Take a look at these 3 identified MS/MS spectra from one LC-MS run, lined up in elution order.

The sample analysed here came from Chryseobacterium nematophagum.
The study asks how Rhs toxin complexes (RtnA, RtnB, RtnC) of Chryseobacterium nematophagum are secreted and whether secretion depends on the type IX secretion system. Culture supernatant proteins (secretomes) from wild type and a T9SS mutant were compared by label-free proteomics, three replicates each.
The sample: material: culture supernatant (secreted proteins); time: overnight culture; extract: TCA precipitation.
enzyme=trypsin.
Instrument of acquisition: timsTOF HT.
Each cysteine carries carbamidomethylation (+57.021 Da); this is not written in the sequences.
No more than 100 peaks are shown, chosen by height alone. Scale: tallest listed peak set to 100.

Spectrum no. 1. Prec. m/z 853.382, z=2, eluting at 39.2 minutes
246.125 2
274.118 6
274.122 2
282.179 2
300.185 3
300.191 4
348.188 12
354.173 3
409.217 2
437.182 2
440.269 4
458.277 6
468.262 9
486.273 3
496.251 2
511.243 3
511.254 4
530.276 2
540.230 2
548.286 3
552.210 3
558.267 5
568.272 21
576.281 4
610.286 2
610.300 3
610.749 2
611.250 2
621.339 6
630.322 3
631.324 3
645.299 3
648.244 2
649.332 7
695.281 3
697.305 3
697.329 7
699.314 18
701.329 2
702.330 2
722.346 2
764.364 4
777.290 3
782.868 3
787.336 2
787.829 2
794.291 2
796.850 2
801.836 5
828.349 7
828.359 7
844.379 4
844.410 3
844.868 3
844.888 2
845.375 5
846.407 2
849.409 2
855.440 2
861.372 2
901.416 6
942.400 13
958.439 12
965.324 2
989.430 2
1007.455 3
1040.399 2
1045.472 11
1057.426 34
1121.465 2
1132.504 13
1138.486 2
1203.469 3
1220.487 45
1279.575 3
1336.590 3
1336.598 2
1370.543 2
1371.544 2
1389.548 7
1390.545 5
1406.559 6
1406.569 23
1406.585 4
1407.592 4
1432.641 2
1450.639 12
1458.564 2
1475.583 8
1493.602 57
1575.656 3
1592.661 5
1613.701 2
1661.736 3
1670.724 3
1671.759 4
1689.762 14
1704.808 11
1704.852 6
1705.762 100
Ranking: {"LVSWYDNEMGYSNK": "near certain"}
Modifications: none; Monoisotopic mass: 1704.7454 Da; Matched intensity: 66%; Species: Chryseobacterium nematophagum; Order not shown by the fragments: S12-K14
Annotated peaks:
246.125: internal SW-CO
274.118: internal SW
282.179: b3-H2O
300.191: b3
348.188: y3
437.182: internal SWY
458.277: a4
468.262: b4-H2O
486.273: b4
511.254: y4
552.210: internal SWYD
568.272: y5
610.749: y10 2+
611.250: y10 2+ isotope
621.339: a5
649.332: b5
695.281: y11-NH3 2+
699.314: y6
764.364: b6
796.850: y13 2+
828.359: y7
844.379: prec-H2O 2+
844.868: prec-NH3 2+
844.888: prec-H2O 2+ isotope
845.375: prec-NH3 2+ isotope
861.372: b7-NH3
942.400: y8
989.430: b8-H2O
1007.455: b8
1040.399: y9-NH3
1057.426: y9
1121.465: b9-NH3
1138.486: b9
1203.469: y10-NH3
1220.487: y10
1389.548: y11-NH3
1390.545: y11-NH3 isotope
1406.569: y11
1475.583: y12-H2O
1493.602: y12
1575.656: y13-NH3
1592.661: y13
1705.762: prec

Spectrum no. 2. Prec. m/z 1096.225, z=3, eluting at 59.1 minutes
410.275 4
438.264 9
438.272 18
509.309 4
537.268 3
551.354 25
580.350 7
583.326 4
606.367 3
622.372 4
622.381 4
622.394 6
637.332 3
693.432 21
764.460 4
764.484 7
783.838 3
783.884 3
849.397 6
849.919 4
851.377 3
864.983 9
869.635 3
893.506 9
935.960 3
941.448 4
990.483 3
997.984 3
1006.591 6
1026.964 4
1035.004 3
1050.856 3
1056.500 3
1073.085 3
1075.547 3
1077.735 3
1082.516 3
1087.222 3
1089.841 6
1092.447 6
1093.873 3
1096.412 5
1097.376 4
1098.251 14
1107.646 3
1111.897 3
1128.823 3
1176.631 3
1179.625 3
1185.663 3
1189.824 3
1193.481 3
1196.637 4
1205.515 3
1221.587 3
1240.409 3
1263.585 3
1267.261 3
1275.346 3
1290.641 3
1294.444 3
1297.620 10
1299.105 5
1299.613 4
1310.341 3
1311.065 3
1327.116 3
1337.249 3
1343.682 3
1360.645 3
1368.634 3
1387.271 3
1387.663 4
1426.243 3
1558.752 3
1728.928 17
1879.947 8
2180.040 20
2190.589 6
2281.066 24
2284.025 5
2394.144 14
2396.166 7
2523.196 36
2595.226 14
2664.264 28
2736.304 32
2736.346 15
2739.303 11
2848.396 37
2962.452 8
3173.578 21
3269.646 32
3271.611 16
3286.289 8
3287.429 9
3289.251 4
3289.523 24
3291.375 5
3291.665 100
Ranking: {"IPNIIAAAEITNADAIHPGYGFLSENANFSR": "very likely"}
Modifications: none; Monoisotopic mass: 3285.6418 Da; Matched intensity: 37%; Species: Chryseobacterium nematophagum; Order not shown by the fragments: P2-N3, N12-A13, A15-H17, P18-R31
Annotated peaks:
410.275: a4
438.272: b4
509.309: internal PNIIA
551.354: b5
580.350: internal PNIIAA
622.394: b6
693.432: b7
764.460: b8
864.983: b17 2+
893.506: b9
997.984: y18 2+
1006.591: b10
1107.646: b11
1297.620: y24 2+
1368.634: y26 2+
1558.752: y14
1728.928: b17
1879.947: y17
2180.040: y20
2281.066: y21
2394.144: y22
2523.196: y23
2736.304: y26
2962.452: y28
3173.578: y30

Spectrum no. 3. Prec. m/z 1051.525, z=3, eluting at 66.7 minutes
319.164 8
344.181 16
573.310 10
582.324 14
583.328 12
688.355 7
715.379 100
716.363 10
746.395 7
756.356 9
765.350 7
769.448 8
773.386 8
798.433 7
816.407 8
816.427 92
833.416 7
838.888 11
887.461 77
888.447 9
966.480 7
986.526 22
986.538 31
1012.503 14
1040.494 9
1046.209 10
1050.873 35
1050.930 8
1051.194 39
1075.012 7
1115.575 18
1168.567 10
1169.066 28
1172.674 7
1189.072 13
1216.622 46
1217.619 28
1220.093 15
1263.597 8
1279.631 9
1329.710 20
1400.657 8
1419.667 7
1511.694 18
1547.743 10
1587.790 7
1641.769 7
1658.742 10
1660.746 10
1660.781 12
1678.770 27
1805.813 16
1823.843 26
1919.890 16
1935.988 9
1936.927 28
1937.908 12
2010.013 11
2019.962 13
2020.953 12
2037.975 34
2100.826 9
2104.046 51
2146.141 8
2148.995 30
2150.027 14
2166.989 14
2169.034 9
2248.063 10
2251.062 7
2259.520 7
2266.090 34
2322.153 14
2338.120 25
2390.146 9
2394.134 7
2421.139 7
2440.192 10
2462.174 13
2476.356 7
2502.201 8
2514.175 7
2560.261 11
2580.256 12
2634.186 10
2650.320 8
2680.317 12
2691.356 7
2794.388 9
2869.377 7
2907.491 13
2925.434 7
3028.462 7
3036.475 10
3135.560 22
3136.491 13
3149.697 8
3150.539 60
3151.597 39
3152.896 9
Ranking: {"GILSMANSGPNTNGSQFFITEVATPWLDGK": "very likely"}
Modifications: none; Monoisotopic mass: 3151.5284 Da; Matched intensity: 45%; Order not shown by the fragments: G1-L3, S4-A6, N7-G9, P10-T12, N13-F18, P25-L27, D28-K30
Annotated peaks:
319.164: y3
344.181: internal ITE
573.310: b6
715.379: y6
816.427: y7
887.461: y8
986.526: y9
1115.575: y10
1216.622: y11
1217.619: y11 isotope
1329.710: y12
1511.694: b16-H2O
1658.742: b17-H2O
1805.813: b18-H2O
1823.843: b18
1919.890: b19-NH3
1936.927: b19
2010.013: y18
2019.962: b20-H2O
2020.953: b20-H2O isotope
2037.975: b20
2148.995: b21-H2O
2166.989: b21
2248.063: b22-H2O
2266.090: b22
2322.153: y21
2421.139: b24-NH3
2580.256: y24
2869.377: y27